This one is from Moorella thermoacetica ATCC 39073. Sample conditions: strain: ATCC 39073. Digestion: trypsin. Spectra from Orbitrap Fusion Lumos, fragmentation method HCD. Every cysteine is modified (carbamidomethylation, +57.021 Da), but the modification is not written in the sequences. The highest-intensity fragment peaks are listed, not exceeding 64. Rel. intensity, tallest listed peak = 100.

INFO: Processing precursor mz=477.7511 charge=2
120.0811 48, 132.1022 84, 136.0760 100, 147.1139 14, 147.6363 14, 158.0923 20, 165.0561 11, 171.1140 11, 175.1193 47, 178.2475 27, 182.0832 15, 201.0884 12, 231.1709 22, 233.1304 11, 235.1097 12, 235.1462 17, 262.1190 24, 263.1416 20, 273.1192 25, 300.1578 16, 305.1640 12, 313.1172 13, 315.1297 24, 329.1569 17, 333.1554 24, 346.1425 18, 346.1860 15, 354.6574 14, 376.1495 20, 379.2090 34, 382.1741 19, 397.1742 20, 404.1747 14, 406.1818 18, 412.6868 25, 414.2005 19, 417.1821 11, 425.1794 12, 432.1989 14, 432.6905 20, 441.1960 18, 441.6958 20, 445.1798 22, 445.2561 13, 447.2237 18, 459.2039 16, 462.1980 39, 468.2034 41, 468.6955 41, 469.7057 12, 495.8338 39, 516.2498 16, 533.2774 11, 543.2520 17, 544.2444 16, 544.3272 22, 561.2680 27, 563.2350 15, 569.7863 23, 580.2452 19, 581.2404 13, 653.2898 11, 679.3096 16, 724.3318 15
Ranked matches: {"FNAEVYVL": "almost certain"}
Molecular formula: C46H67N9O13
Monoisotopic mass: 953.4858 Da
Precursor mass error: +1.9 ppm
Intensity explained: 34%
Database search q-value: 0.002
Specificity: one end was not made by the enzyme
Marked peaks: 136.08 -> imm. Y, 132.10 -> y1, 120.08 -> imm. F, 462.20 -> b4, 561.27 -> b5, 333.16 -> b3, 315.13 -> int(NAE), 262.12 -> b2, 231.17 -> y2, 414.20 -> int(NAEV), 543.25 -> b5-18, 300.16 -> int(AEV), 544.24 -> b5-17, 724.33 -> b6, 305.16 -> a3